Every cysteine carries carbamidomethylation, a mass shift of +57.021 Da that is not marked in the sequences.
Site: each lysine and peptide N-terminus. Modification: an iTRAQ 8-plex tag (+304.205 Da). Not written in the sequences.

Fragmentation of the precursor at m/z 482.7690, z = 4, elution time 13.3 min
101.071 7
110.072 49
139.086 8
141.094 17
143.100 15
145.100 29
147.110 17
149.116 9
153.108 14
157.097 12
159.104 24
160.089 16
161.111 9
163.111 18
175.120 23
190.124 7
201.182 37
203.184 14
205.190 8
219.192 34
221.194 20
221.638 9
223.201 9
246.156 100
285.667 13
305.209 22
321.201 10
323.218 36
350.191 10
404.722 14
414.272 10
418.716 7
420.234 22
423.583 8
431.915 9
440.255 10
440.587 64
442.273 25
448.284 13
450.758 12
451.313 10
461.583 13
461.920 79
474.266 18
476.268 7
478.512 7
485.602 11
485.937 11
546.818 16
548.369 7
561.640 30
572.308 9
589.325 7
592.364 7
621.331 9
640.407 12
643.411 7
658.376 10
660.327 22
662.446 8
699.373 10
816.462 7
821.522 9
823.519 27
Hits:
  HQEHKGEIDAR, near certain, 99%
Theoretical neutral mass: 1927.0485 Da
Precursor error: -0.8 ppm
Explained intensity: 34%
Backbone bonds with an ion: 8 of 10
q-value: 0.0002
Protein match: Spectrin alpha chain (C7M84_018870, A0A3R7LUE4)
Protein positions: 407-417
Taxon: Penaeus vannamei
Precursor neutral mass: 1927.047 Da
Interpreted peaks: y2 (246.156) | imm H (110.072) | b9+++ (561.640) | b1 (442.273) | y1 (175.120) | y6 (660.327) | y4 (474.266) | y7++ (546.818) | b2++ (285.667) | b7+++ isotope (485.937) | b7+++ (485.602) | a1 (414.272) | b3++ (350.191) | b3 (699.373) | b1++ (221.638) | b5+++ (423.583) | imm Q (101.071) | b4++ (418.716) | precursor-NH3++++ (478.512)

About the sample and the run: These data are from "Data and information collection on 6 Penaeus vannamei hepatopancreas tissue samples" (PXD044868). Material from Penaeus vannamei was analysed. Recorded for this sample: material: hepatopancreas; treatment: white spot syndrome virus infection; time: 12 h post infection. The peptides result from digestion with trypsin. Note that the instrument was Q Exactive HF.